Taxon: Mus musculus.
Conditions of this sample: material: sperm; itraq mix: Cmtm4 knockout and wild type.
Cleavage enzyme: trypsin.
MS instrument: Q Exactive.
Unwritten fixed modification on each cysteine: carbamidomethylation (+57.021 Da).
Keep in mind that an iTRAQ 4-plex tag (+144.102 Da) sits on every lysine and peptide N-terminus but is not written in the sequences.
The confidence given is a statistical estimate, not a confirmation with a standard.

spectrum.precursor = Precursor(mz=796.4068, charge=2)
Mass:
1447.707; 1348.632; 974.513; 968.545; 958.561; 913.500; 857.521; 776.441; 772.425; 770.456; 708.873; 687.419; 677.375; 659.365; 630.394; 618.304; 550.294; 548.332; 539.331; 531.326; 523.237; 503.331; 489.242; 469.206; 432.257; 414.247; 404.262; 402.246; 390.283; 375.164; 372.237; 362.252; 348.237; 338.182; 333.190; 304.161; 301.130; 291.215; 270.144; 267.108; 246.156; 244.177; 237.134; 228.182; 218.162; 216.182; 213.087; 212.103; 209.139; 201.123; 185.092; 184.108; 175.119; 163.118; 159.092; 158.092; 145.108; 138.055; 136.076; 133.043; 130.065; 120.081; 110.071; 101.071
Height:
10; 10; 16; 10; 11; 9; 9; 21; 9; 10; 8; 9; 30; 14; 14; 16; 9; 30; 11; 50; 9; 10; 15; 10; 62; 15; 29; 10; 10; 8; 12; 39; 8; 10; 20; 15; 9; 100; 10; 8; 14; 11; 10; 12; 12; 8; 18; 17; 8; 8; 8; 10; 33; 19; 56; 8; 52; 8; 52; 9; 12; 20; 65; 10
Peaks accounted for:
145.11,tag ion
158.09,y1-17
175.12,y1
216.18,a1
244.18,b1
304.16,y2
372.24,b3
618.30,b5
974.51,y8
1348.63,y12
ID: VAGMDVELTVEER
Certainty: 90%
Other possibilities: none found
Mods: only the fixed ones
Monoisotopic mass: 1590.8045 Da
Share of listed intensity explained: 15%
Bonds covered: 5 of 12
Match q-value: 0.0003
Measured neutral mass: 1590.799 Da
Residues whose order the peaks leave open: A2-G3, M4-D5, V6-E11